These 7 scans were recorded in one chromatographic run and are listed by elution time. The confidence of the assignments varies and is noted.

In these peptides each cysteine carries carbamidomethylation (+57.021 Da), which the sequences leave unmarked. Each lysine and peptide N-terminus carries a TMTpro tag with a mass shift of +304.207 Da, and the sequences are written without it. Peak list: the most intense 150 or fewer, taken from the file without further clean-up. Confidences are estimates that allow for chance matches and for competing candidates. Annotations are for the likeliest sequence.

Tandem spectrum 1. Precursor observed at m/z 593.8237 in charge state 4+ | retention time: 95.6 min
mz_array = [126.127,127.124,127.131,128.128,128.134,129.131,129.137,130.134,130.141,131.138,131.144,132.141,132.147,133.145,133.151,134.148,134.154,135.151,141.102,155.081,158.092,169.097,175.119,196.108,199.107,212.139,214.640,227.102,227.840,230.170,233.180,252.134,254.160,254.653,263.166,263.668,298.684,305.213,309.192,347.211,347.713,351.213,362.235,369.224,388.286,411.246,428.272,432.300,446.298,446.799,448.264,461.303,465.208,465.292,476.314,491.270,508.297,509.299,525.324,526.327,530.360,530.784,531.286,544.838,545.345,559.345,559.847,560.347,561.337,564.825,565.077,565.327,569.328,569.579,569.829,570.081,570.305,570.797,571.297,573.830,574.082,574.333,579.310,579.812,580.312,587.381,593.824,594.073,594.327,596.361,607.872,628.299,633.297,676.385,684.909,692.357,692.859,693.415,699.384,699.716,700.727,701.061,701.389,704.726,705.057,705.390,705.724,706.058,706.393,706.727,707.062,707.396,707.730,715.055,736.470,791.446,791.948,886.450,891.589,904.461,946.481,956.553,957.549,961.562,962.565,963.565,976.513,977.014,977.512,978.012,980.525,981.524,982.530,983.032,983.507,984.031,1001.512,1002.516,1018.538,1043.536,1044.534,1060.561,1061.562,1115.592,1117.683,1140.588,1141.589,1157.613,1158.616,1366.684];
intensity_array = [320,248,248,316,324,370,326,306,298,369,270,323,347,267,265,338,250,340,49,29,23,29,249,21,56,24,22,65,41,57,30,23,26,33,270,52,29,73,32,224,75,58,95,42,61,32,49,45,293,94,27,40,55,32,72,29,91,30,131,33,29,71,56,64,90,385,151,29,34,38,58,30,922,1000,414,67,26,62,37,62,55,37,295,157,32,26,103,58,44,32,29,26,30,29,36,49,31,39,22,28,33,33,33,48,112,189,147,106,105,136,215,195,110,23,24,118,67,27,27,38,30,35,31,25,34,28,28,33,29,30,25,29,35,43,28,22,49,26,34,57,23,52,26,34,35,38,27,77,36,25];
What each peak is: 126.127 reporter ion, 127.124 reporter ion, 127.131 reporter ion, 128.128 reporter ion, 128.134 reporter ion, 129.131 reporter ion, 129.137 reporter ion, 130.134 reporter ion, 130.141 reporter ion, 131.138 reporter ion, 131.144 reporter ion, 132.141 reporter ion, 132.147 reporter ion, 133.145 reporter ion, 133.151 reporter ion, 134.148 reporter ion, 134.154 reporter ion, 135.151 reporter ion, 141.102 int(PA-CO), 155.081 int(PG), 158.092 y1-NH3, 169.097 int(PA), 175.119 y1, 199.107 int(PE-CO), 214.640 y3++, 227.102 int(PE), 252.134 int(PPG), 254.160 int(PR), 254.653 y4-NH3++, 263.166 y4++, 263.668 y4++ M+1, 298.684 y5++, 305.213 cleaved tag, 347.211 y6++, 347.713 y6++ M+1, 351.213 int(PPR), 362.235 b1, 411.246 y3-NH3, 428.272 y3, 446.298 b3++, 446.799 b3++ M+1, 508.297 y4-NH3, 509.299 y4-NH3 M+1, 525.324 y4, 526.327 y4 M+1, 530.360 int(PK), 530.784 y11-H3PO4++, 531.286 y11-H3PO4++ M+1, 559.345 b5++, 559.847 b5++ M+1, 560.347 b5++ M+2, 569.328 p-H3PO4++++, 569.579 p-H3PO4++++ M+1, 569.829 p-H3PO4++++ M+2, 570.081 p-H3PO4++++ M+3, 579.310 y12-H3PO4++, 579.812 y12-H3PO4++ M+1, 580.312 y12-H3PO4++ M+2, 593.824 p++++, 594.073 p++++ M+1, 594.327 p++++ M+2, 596.361 y5, 607.872 b6++, 628.299 y12++, 676.385 y6-NH3, 684.909 b8++, 692.357 y14-H3PO4++, 692.859 y14-H3PO4++ M+1, 693.415 y6, 791.446 b11-H3PO4++, 791.948 b11-H3PO4++ M+1, 891.589 b3, 1060.561 y11-H3PO4, 1061.562 y11-H3PO4 M+1, 1117.683 b5, 1157.613 y12-H3PO4, 1158.616 y12-H3PO4 M+1
Call: GPKPEPPGSGS(ph)PAPPRR (confidence 0.95)
Precursor neutral mass: 2371.266 Da

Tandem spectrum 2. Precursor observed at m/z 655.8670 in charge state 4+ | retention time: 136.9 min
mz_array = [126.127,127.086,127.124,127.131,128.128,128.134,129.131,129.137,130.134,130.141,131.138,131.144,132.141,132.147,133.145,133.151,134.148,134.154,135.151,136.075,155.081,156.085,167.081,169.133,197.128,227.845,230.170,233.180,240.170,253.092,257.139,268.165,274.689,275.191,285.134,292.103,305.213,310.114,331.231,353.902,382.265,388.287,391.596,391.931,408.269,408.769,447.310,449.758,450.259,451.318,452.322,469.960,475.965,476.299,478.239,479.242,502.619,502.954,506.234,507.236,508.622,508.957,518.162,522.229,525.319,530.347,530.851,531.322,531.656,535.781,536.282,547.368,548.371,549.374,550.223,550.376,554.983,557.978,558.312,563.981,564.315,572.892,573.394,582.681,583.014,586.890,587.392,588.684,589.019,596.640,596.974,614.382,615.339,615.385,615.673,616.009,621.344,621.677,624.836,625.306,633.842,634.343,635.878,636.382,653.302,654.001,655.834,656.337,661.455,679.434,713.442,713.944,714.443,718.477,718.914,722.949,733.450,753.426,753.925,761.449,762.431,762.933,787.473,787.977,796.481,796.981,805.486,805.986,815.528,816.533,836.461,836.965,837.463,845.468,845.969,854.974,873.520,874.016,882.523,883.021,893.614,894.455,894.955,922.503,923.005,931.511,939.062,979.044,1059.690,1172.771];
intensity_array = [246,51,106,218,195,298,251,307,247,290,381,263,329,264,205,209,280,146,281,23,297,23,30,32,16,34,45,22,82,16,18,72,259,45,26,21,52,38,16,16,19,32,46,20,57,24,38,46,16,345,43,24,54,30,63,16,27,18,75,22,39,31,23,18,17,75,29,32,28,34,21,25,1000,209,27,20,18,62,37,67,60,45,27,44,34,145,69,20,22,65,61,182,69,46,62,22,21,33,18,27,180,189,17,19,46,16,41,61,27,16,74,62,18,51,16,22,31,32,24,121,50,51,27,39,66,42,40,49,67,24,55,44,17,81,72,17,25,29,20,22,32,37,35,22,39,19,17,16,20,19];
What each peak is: 126.127 reporter ion, 127.086 int(PG-CO), 127.124 reporter ion, 127.131 reporter ion, 128.128 reporter ion, 128.134 reporter ion, 129.131 reporter ion, 129.137 reporter ion, 130.134 reporter ion, 130.141 reporter ion, 131.138 reporter ion, 131.144 reporter ion, 132.141 reporter ion, 132.147 reporter ion, 133.145 reporter ion, 133.151 reporter ion, 134.148 reporter ion, 134.154 reporter ion, 135.151 reporter ion, 155.081 int(PG), 156.085 int(PG) M+1, 268.165 int(PGL), 274.689 y2++, 275.191 y2++ M+1, 305.213 cleaved tag, 331.231 y3++, 408.269 y5++, 408.769 y5++ M+1, 447.310 b2++, 451.318 y1, 452.322 y1 M+1, 530.347 b4-H3PO4++, 530.851 b4-H3PO4++ M+1, 548.371 y2, 549.374 y2 M+1, 550.376 y2 M+2, 586.890 b5-H3PO4++, 587.392 b5-H3PO4++ M+1, 635.878 b5++, 636.382 b5++ M+1, 654.001 b12+++, 661.455 y3, 718.477 y4, 718.914 b7-H2O++, 762.431 b8-H3PO4++, 762.933 b8-H3PO4++ M+1, 815.528 y5, 816.533 y5 M+1, 893.614 b2, 894.455 b10-H2O++, 894.955 b10-H2O++ M+1, 931.511 b12-H3PO4++, 1059.690 b4-H3PO4, 1172.771 b5-H3PO4
Call: KRPS(ph)LPSS(ph)PSPGLPK (confidence 0.75); KRPS(ph)LPS(ph)SPSPGLPK (confidence 0.20)
The doubt is over which residue is modified.
Precursor neutral mass: 2619.439 Da

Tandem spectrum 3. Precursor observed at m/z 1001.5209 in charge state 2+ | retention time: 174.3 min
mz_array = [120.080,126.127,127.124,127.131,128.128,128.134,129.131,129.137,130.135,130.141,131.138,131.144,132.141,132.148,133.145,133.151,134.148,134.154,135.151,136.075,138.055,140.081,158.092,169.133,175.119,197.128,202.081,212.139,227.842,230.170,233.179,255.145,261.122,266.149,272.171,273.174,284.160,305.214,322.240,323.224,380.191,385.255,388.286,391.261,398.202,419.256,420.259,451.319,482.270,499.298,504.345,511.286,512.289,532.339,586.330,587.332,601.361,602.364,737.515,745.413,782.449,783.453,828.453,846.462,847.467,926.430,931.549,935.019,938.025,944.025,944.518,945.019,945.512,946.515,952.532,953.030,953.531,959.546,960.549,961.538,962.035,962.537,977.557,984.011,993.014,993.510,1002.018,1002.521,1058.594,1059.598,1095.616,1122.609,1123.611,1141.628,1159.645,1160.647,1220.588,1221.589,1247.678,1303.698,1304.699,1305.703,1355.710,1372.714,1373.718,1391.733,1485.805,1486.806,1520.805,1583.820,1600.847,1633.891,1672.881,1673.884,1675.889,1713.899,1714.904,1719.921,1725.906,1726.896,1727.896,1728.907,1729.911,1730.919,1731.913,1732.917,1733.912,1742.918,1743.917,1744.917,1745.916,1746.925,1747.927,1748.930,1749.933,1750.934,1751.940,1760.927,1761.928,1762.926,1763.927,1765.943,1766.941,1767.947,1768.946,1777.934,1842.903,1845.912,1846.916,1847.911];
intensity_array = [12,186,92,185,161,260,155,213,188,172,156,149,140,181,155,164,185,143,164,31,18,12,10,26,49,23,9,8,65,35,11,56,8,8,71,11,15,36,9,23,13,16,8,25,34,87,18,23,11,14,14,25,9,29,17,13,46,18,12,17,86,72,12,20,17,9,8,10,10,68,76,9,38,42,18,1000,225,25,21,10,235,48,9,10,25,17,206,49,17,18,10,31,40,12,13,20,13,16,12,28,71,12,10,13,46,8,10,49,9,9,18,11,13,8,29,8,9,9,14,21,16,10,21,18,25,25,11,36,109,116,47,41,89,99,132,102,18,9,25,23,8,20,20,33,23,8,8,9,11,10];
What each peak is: 126.127 reporter ion, 127.124 reporter ion, 127.131 reporter ion, 128.128 reporter ion, 128.134 reporter ion, 129.131 reporter ion, 129.137 reporter ion, 130.135 reporter ion, 130.141 reporter ion, 131.138 reporter ion, 131.144 reporter ion, 132.141 reporter ion, 132.148 reporter ion, 133.145 reporter ion, 133.151 reporter ion, 134.148 reporter ion, 134.154 reporter ion, 135.151 reporter ion, 136.075 imm(Y), 158.092 y1-NH3, 175.119 y1, 255.145 y2-NH3, 266.149 int(PVS-H2O), 272.171 y2, 273.174 y2 M+1, 284.160 int(PVS), 305.214 cleaved tag, 385.255 y3, 391.261 a1, 398.202 int(PVSN), 419.256 b1, 420.259 b1 M+1, 482.270 y4-NH3, 499.298 y4, 504.345 a2, 511.286 int(PVSNI), 512.289 int(PVSNI) M+1, 532.339 b2, 586.330 y5, 587.332 y5 M+1, 601.361 b3-H3PO4, 602.364 b3-H3PO4 M+1, 745.413 b5-H3PO4, 782.449 y7, 783.453 y7 M+1, 846.462 b6-H3PO4, 847.467 b6-H3PO4 M+1, 926.430 b6-H2O, 952.532 p-H3PO4++, 959.546 b7-H3PO4, 960.549 b7-H3PO4 M+1, 1058.594 y9, 1059.598 y9 M+1, 1122.609 b8-H3PO4, 1123.611 b8-H3PO4 M+1, 1141.628 y10-H2O, 1159.645 y10, 1220.588 b8, 1221.589 b8 M+1, 1303.698 y12, 1372.714 y13-H3PO4, 1485.805 y14-H3PO4
Call: NLS(ph)GSTLYPVSNIPR (confidence 0.98)
Precursor neutral mass: 2001.027 Da

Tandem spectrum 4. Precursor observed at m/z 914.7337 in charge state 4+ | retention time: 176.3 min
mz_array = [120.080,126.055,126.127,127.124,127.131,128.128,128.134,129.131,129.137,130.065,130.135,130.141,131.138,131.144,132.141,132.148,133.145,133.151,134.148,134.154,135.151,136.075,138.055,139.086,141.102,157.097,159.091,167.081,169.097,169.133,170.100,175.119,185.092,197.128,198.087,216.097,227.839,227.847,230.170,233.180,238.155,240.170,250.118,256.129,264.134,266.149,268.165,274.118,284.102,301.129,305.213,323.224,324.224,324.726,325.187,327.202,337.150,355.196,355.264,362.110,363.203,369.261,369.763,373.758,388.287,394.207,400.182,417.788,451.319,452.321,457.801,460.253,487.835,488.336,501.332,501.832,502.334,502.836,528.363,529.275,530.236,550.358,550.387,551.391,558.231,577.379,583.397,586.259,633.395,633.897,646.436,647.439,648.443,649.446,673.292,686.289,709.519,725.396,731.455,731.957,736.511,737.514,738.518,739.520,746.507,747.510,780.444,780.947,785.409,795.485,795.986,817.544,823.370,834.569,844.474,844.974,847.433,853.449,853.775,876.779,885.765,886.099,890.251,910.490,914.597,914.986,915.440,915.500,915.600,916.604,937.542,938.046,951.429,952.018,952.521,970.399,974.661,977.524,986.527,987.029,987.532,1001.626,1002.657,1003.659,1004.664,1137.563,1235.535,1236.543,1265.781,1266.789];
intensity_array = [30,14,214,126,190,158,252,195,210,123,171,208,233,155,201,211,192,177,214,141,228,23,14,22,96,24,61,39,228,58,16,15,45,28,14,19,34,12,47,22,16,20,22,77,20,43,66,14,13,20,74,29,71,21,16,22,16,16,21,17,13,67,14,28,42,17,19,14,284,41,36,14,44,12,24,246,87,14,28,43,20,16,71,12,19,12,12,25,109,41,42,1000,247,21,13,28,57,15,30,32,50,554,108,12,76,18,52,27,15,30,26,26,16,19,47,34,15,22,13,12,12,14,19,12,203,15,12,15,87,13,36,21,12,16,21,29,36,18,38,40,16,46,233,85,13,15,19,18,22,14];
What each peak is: 126.127 reporter ion, 127.124 reporter ion, 127.131 reporter ion, 128.128 reporter ion, 128.134 reporter ion, 129.131 reporter ion, 129.137 reporter ion, 130.135 reporter ion, 130.141 reporter ion, 131.138 reporter ion, 131.144 reporter ion, 132.141 reporter ion, 132.148 reporter ion, 133.145 reporter ion, 133.151 reporter ion, 134.148 reporter ion, 134.154 reporter ion, 135.151 reporter ion, 141.102 int(PA-CO), 157.097 int(PS-CO), 159.091 imm(W), 167.081 int(PS-H2O), 169.097 int(PA), 169.133 int(PV-CO), 170.100 int(PA) M+1, 185.092 int(PS), 197.128 int(PV), 198.087 int(QS-H2O), 216.097 int(QS), 256.129 int(SPA), 266.149 int(PPA), 268.165 int(PAV), 274.118 int(WS), 301.129 int(NW), 305.213 cleaved tag, 324.224 y3++, 324.726 y3++ M+1, 325.187 int(PVQ), 355.196 int(SPAV), 362.110 int(PPS(ph)), 363.203 int(PPAP), 369.261 b1++, 369.763 b1++ M+1, 373.758 y4++, 400.182 int(PSTN), 417.788 b2++, 451.319 y1, 452.321 y1 M+1, 457.801 y6++, 460.253 int(PPAPP), 501.832 b4++, 502.334 b4++ M+1, 502.836 b4++ M+2, 550.358 b5++, 550.387 y2, 551.391 y2 M+1, 558.231 int(PPS(ph)PV), 586.259 int(PSTNW), 633.395 b7-H3PO4++, 633.897 b7-H3PO4++ M+1, 647.439 y3, 648.443 y3 M+1, 649.446 y3 M+2, 673.292 int(PSTNWS), 686.289 int(PPS(ph)PVQ), 709.519 a1, 731.455 b9-H3PO4++, 731.957 b9-H3PO4++ M+1, 737.514 b1, 738.518 b1 M+1, 739.520 b1 M+2, 746.507 y4, 747.510 y4 M+1, 780.444 b9++, 780.947 b9++ M+1, 795.485 b10-H3PO4++, 795.986 b10-H3PO4++ M+1, 817.544 y5, 834.569 b2, 844.474 b10++, 844.974 b10++ M+1, 952.018 b12++, 952.521 b12++ M+1, 974.661 a4, 986.527 b13-H3PO4++, 987.029 b13-H3PO4++ M+1, 987.532 b13-H3PO4++ M+2, 1001.626 y7, 1002.657 b4, 1003.659 b4 M+1, 1004.664 b4 M+2, 1265.781 b7-H3PO4, 1266.789 b7-H3PO4 M+1
Call: KPPAPPS(ph)PVQSQS(ph)PSTNWSPAVPVK (confidence 0.85)
Precursor neutral mass: 3654.906 Da

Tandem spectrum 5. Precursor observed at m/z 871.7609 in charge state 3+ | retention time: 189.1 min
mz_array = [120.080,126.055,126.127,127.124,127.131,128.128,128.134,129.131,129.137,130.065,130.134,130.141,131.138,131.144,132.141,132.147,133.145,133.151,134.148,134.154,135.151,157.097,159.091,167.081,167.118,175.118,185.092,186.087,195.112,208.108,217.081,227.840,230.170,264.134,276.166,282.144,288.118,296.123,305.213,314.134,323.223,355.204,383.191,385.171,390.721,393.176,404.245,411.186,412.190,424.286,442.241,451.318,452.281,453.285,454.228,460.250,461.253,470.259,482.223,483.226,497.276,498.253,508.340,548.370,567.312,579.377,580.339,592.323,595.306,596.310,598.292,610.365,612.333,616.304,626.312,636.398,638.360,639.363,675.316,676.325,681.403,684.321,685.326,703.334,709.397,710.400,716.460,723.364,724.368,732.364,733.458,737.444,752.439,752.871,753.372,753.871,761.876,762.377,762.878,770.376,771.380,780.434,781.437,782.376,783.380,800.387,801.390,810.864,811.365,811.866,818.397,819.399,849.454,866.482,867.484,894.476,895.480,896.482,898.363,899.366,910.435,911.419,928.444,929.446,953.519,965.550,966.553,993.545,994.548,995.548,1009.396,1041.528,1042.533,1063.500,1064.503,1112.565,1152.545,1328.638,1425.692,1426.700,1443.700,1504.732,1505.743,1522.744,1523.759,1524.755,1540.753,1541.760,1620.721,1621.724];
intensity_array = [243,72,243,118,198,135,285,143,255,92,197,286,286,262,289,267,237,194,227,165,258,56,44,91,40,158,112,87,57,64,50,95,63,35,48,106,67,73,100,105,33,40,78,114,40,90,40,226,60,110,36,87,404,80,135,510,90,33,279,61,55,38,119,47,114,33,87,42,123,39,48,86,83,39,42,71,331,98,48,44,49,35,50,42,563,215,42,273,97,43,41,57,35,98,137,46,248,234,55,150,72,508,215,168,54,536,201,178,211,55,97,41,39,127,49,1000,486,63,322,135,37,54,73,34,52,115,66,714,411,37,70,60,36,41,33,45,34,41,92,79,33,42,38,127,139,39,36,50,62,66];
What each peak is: 120.080 imm(F), 126.127 reporter ion, 127.124 reporter ion, 127.131 reporter ion, 128.128 reporter ion, 128.134 reporter ion, 129.131 reporter ion, 129.137 reporter ion, 130.134 reporter ion, 130.141 reporter ion, 131.138 reporter ion, 131.144 reporter ion, 132.141 reporter ion, 132.147 reporter ion, 133.145 reporter ion, 133.151 reporter ion, 134.148 reporter ion, 134.154 reporter ion, 135.151 reporter ion, 157.097 int(PS-CO), 159.091 imm(W), 167.081 int(PS-H2O), 167.118 int(PP-CO), 175.118 y1, 185.092 int(PS), 186.087 int(AN), 195.112 int(PP), 217.081 int(SE), 264.134 int(PPS-H2O), 276.166 y2, 282.144 int(PPS), 288.118 int(SEA), 296.123 int(PSE-H2O), 305.213 cleaved tag, 314.134 int(PSE), 385.171 int(PSEA), 411.186 int(PPSE), 412.190 int(PPSE) M+1, 424.286 a1, 442.241 y4-H2O, 452.281 b1, 453.285 b1 M+1, 460.250 y4, 461.253 y4 M+1, 482.223 int(PPSEA), 483.226 int(PPSEA) M+1, 498.253 int(PSEAL), 595.306 int(PPSEAL), 596.310 int(PPSEAL) M+1, 610.365 a2, 616.304 y6-H3PO4, 626.312 int(PSEALQ), 638.360 b2, 639.363 b2 M+1, 681.403 a3, 703.334 y7-H3PO4, 709.397 b3, 710.400 b3 M+1, 752.439 a4, 761.876 y15-H3PO4++, 762.377 y15-H3PO4++ M+1, 762.878 y15-H3PO4++ M+2, 780.434 b4, 781.437 b4 M+1, 800.387 y8-H3PO4, 801.390 y8-H3PO4 M+1, 810.864 y15++, 811.365 y15++ M+1, 811.866 y15++ M+2, 866.482 a5, 867.484 a5 M+1, 894.476 b5, 895.480 b5 M+1, 896.482 b5 M+2, 898.363 y8, 899.366 y8 M+1, 928.444 y9-H3PO4, 929.446 y9-H3PO4 M+1, 965.550 a6, 966.553 a6 M+1, 993.545 b6, 994.548 b6 M+1, 995.548 b6 M+2, 1009.396 y9-NH3, 1041.528 y10-H3PO4, 1042.533 y10-H3PO4 M+1, 1112.565 y11-H3PO4, 1328.638 y13-H3PO4, 1425.692 y14-H3PO4, 1426.700 y14-H3PO4 M+1, 1522.744 y15-H3PO4, 1523.759 y15-H3PO4 M+1, 1524.755 y15-H3PO4 M+2, 1620.721 y15, 1621.724 y15 M+1
Call: FWAANVPPSEALQPSSS(ph)PSTR (confidence 0.90)
Precursor neutral mass: 2612.261 Da

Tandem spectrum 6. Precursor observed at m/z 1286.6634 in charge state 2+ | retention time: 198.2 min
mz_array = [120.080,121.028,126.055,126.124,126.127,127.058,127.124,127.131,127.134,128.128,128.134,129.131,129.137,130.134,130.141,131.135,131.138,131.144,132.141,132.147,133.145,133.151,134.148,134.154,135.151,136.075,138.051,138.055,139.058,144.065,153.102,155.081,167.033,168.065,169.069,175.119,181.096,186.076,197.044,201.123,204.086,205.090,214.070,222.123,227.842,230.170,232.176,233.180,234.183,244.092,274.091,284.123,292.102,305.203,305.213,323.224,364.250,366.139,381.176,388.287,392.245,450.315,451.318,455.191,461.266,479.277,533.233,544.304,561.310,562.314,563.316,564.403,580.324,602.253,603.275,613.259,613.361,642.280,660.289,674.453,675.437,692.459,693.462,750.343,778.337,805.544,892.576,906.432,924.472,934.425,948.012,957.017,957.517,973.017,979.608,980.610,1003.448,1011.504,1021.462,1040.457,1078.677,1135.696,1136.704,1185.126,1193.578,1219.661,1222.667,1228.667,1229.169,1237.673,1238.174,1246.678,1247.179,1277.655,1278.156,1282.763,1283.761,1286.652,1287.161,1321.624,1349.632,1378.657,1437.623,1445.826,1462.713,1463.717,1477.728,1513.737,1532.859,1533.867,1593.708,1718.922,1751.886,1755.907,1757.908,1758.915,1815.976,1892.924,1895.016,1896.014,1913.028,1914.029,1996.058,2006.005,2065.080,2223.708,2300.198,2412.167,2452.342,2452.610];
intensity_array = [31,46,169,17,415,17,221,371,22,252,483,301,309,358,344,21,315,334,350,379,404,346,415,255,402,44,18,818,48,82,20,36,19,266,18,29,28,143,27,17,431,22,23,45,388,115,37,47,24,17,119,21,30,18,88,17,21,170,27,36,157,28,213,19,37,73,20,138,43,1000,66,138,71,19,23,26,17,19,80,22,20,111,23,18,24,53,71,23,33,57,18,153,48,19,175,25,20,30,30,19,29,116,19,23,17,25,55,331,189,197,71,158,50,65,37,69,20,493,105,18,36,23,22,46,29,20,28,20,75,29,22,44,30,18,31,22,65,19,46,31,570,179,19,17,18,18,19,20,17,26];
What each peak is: 120.080 imm(F), 126.124 reporter ion, 126.127 reporter ion, 127.124 reporter ion, 127.131 reporter ion, 127.134 reporter ion, 128.128 reporter ion, 128.134 reporter ion, 129.131 reporter ion, 129.137 reporter ion, 130.134 reporter ion, 130.141 reporter ion, 131.135 reporter ion, 131.138 reporter ion, 131.144 reporter ion, 132.141 reporter ion, 132.147 reporter ion, 133.145 reporter ion, 133.151 reporter ion, 134.148 reporter ion, 134.154 reporter ion, 135.151 reporter ion, 136.075 imm(Y), 155.081 int(PG), 201.123 int(SL), 284.123 int(PGE), 305.213 cleaved tag, 364.250 a1, 381.176 int(PPGE), 392.245 b1, 451.318 y1, 455.191 int(SYFG), 461.266 b2-H2O, 479.277 b2, 562.314 b3-H3PO4, 563.316 b3-H3PO4 M+1, 564.403 y2, 642.280 b3-H2O, 660.289 b3, 674.453 y3-H2O, 675.437 y3-NH3, 692.459 y3, 693.462 y3 M+1, 805.544 y4, 892.576 y5, 948.012 y15-H2O++, 957.017 y15++, 957.517 y15++ M+1, 979.608 y6, 980.610 y6 M+1, 1040.457 b7, 1078.677 y7, 1135.696 y8, 1136.704 y8 M+1, 1237.673 p-H3PO4++, 1238.174 p-H3PO4++ M+1, 1277.655 p-H2O++, 1278.156 p-H2O++ M+1, 1282.763 y9, 1283.761 y9 M+1, 1286.652 p++, 1287.161 p++ M+1, 1437.623 b10, 1445.826 y10, 1532.859 y11, 1533.867 y11 M+1, 1593.708 b12, 1718.922 y13, 1815.976 y14, 1895.016 y15-H2O, 1896.014 y15-H2O M+1, 1913.028 y15, 1914.029 y15 M+1, 1996.058 y16-H3PO4
Call: SST(ph)PPGESYFGVSSLQLK (confidence 0.98)
Precursor neutral mass: 2571.312 Da

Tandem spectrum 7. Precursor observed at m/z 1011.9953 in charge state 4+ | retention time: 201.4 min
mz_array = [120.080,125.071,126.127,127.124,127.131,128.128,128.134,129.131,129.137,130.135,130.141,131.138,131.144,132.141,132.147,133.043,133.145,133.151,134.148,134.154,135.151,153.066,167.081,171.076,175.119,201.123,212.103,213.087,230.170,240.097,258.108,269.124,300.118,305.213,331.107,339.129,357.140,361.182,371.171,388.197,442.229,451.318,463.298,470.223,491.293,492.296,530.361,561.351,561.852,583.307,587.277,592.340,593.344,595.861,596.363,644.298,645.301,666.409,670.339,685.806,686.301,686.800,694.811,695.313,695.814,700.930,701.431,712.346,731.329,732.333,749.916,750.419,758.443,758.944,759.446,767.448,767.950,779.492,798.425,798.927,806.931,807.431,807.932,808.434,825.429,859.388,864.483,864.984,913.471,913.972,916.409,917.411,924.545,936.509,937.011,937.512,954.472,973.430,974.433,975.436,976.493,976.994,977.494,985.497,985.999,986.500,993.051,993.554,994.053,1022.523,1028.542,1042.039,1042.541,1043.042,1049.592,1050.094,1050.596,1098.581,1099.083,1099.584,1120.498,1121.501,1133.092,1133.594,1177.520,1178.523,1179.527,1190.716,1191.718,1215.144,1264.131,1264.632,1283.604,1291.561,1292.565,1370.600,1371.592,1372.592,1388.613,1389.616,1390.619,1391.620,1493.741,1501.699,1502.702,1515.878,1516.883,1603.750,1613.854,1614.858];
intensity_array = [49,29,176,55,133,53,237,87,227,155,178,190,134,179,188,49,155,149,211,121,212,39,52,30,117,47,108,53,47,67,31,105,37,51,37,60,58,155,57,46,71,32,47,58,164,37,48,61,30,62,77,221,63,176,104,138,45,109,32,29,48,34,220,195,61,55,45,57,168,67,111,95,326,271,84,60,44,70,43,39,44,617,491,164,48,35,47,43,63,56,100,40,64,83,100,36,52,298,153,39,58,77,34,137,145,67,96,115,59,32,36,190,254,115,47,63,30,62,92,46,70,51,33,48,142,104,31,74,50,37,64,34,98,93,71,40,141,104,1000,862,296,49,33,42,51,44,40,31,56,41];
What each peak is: 120.080 imm(F), 126.127 reporter ion, 127.124 reporter ion, 127.131 reporter ion, 128.128 reporter ion, 128.134 reporter ion, 129.131 reporter ion, 129.137 reporter ion, 130.135 reporter ion, 130.141 reporter ion, 131.138 reporter ion, 131.144 reporter ion, 132.141 reporter ion, 132.147 reporter ion, 133.043 imm(C(cam)), 133.145 reporter ion, 133.151 reporter ion, 134.148 reporter ion, 134.154 reporter ion, 135.151 reporter ion, 175.119 y1, 201.123 int(LS), 212.103 int(PN), 213.087 int(DP), 269.124 int(PNG), 300.118 int(PDS), 305.213 cleaved tag, 357.140 int(PDSG), 361.182 y3, 463.298 a1, 470.223 int(PDSGL), 491.293 b1, 492.296 b1 M+1, 530.361 int(PK), 561.351 b4++, 561.852 b4++ M+1, 583.307 int(PDSGLL), 587.277 y5, 592.340 b2, 593.344 b2 M+1, 595.861 b5-H3PO4++, 596.363 b5-H3PO4++ M+1, 644.298 y6, 645.301 y6 M+1, 685.806 y14-H2O++, 686.301 y14-NH3++, 686.800 y14-NH3++ M+1, 694.811 y14++, 695.313 y14++ M+1, 695.814 y14++ M+2, 700.930 b7-H3PO4++, 701.431 b7-H3PO4++ M+1, 731.329 y7, 732.333 y7 M+1, 749.916 b7++, 750.419 b7++ M+1, 758.443 b8-H3PO4++, 758.944 b8-H3PO4++ M+1, 759.446 b8-H3PO4++ M+2, 798.425 b8-H2O++, 798.927 b8-H2O++ M+1, 807.431 b8++, 807.932 b8++ M+1, 808.434 b8++ M+2, 859.388 y8, 864.483 b10-H3PO4++, 864.984 b10-H3PO4++ M+1, 913.471 b10++, 913.972 b10++ M+1, 916.409 y9, 917.411 y9 M+1, 936.509 b12-H3PO4++, 937.011 b12-H3PO4++ M+1, 937.512 b12-H3PO4++ M+2, 973.430 y10, 974.433 y10 M+1, 975.436 y10 M+2, 976.493 b12-H2O++, 976.994 b12-H2O++ M+1, 977.494 b12-H2O++ M+2, 985.497 b12++, 985.999 b12++ M+1, 986.500 b12++ M+2, 993.051 b13-H3PO4++, 993.554 b13-H3PO4++ M+1, 994.053 b13-H3PO4++ M+2, 1022.523 int(PKS(ph)PLD), 1042.039 b13++, 1042.541 b13++ M+1, 1043.042 b13++ M+2, 1049.592 b14-H3PO4++, 1050.094 b14-H3PO4++ M+1, 1050.596 b14-H3PO4++ M+2, 1098.581 b14++, 1099.083 b14++ M+1, 1099.584 b14++ M+2, 1120.498 y11, 1121.501 y11 M+1, 1133.092 b15-H2O++, 1133.594 b15-H2O++ M+1, 1177.520 y12, 1178.523 y12 M+1, 1179.527 y12 M+2, 1190.716 b5-H3PO4, 1191.718 b5-H3PO4 M+1, 1264.131 b17-NH3++, 1264.632 b17-NH3++ M+1, 1291.561 y13, 1292.565 y13 M+1, 1370.600 y14-H2O, 1371.592 y14-NH3, 1372.592 y14-NH3 M+1, 1388.613 y14, 1389.616 y14 M+1, 1390.619 y14 M+2, 1391.620 y14 M+3, 1501.699 y15, 1502.702 y15 M+1, 1515.878 b8-H3PO4, 1516.883 b8-H3PO4 M+1, 1613.854 b8, 1614.858 b8 M+1
Call: WTPKS(ph)PLDPDSGLLSCTLPNGFGGQSGPEGER (confidence 0.99)
Precursor neutral mass: 4043.952 Da

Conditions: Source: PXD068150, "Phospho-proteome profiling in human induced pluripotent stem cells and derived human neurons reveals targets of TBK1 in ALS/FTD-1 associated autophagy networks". Derived from Homo sapiens. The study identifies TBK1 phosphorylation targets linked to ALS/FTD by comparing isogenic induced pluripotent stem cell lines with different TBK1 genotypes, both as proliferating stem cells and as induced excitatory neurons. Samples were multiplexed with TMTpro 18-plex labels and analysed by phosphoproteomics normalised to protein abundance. Cell pellets lysed in guanidine HCl, reduced, alkylated, LysC/trypsin digested, TMTpro 18-plex labelled and pooled; TiO2 phosphopeptide enrichment with flow-through kept; high-pH reversed-phase fractionation; Orbitrap LC-MS/MS with HCD MS2. Protease used: trypsin. Ion dissociation was performed by HCD.